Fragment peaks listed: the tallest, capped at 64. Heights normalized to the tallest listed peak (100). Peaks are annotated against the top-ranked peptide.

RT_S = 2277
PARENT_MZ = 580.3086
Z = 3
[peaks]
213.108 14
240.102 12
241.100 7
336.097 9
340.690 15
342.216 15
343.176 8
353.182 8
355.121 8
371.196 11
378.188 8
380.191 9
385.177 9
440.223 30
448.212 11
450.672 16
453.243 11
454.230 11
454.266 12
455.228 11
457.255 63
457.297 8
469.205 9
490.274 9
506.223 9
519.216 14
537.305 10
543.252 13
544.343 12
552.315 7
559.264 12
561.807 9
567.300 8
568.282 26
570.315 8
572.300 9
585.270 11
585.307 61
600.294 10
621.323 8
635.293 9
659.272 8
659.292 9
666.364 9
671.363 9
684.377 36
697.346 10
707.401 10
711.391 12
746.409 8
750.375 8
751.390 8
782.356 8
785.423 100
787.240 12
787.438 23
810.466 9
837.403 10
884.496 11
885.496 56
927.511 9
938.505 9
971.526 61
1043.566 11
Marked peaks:
- 240.102: b2-18
- 343.176: y3-17
- 353.182: b3-18
- 371.196: b3
- 440.223: y4-17
- 454.230: b4-18
- 457.255: y4
- 561.807: y11-17^2
- 568.282: y5-17
- 570.315: y11^2
- 572.300: a5
- 585.307: y5
- 600.294: b5
- 684.377: y6
- 697.346: b6
- 750.375: b7-18
- 785.423: y7
- 837.403: b8-18
- 884.496: y8
- 971.526: y9
Candidate peptides:
  EQLTQPASVTVQPGQR | 99%
Chemical formula: C73H123N23O26
Intensity explained: 50%
Precursor neutral mass: 1737.904 Da
Order taken from the database: E1-L3, T4-Q5, P13-R16

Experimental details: The protease here was trypsin. Tandem mass spectra were obtained on timsTOF Pro.